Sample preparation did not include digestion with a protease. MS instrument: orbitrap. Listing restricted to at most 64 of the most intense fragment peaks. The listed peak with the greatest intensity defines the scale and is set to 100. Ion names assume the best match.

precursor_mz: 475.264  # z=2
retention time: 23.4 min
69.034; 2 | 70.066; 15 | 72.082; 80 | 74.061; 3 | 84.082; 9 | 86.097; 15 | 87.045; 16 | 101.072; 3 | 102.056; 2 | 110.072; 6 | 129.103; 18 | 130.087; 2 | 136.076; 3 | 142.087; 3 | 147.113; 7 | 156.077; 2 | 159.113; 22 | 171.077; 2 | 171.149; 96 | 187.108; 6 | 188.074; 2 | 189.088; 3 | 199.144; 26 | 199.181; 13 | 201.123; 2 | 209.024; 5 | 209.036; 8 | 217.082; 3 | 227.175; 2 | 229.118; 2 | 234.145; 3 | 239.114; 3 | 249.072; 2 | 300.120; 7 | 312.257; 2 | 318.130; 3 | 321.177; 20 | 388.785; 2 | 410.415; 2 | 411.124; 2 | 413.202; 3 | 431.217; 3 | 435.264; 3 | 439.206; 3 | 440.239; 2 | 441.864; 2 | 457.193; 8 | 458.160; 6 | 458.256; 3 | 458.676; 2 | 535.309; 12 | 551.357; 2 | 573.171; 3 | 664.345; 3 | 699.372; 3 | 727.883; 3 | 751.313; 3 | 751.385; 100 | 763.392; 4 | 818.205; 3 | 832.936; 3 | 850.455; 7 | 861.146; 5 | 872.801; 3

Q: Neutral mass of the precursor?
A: A neutral mass of 948.513 Da follows from (m/z − 1.00728) × 2.

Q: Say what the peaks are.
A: 147.113 is y1 +K | 234.145 is y2 +S | 321.177 is y3 +S | 535.309 is y5 +TI | 751.385 is y7 +SE | 850.455 is y8 +V | 199.144 is b2 +VV | 129.103 is y1-H2O | 130.087 is y1-NH3 | 171.149 is a2 | 159.113 is internal-VS-CO | 187.108 is internal-VS | 189.088 is internal-SE-CO | 201.123 is internal-IS | 217.082 is internal-SE | 300.120 is internal-SET-H2O | 318.130 is internal-SET | 431.217 is internal-SETI | 72.082 is immonium V | 74.061 is immonium T | 84.082 is immonium K-NH3 | 86.097 is immonium L/I | 102.056 is immonium E

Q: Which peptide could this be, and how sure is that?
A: VVSETISSK (99%)

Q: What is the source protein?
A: Protein SPT2 homolog (SPTY2D1, Q68D10), residues 537 to 545.

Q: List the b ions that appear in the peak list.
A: b2.

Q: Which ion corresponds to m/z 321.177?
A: That peak, m/z 321.177, is y3: the last 3 residues (SSK), charge 1+.

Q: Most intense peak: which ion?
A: m/z 751.385 = y7; the last 7 residues (SETISSK), charge 1+.